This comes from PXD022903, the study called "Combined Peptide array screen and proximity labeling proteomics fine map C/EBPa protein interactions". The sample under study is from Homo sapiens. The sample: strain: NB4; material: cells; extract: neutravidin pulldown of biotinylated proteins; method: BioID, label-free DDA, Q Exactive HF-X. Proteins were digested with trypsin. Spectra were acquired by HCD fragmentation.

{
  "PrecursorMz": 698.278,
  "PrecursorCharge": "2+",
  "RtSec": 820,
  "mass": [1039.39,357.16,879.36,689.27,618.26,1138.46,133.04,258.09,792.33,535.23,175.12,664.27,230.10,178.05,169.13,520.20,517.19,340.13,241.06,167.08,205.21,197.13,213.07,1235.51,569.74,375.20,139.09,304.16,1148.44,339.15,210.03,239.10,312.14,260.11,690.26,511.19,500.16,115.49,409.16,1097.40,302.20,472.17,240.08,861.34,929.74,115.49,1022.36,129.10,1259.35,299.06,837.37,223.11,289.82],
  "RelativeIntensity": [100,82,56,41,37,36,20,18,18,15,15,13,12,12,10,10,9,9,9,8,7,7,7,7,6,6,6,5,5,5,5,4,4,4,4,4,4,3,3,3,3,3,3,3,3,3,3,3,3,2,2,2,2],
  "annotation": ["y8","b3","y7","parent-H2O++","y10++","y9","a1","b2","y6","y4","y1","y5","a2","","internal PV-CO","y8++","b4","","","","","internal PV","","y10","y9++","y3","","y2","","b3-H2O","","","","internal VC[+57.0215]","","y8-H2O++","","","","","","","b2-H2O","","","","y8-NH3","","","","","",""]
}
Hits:
  C[+57.0215]PVC[+57.0215]SQEC[+57.0215]AER (prob. 0.99)
Mods: carbamidomethylation on C1, carbamidomethylation on C4 and carbamidomethylation on C8 | Molecular formula: C52H86N18O21S3 | Backbone bonds with an ion: 10 of 10 | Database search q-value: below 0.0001 | Source protein: Transcription intermediary factor 1-alpha (TRIM24, O15164) | Protein positions: 127-137 | Protein's organism: Homo sapiens | Order taken from the database: none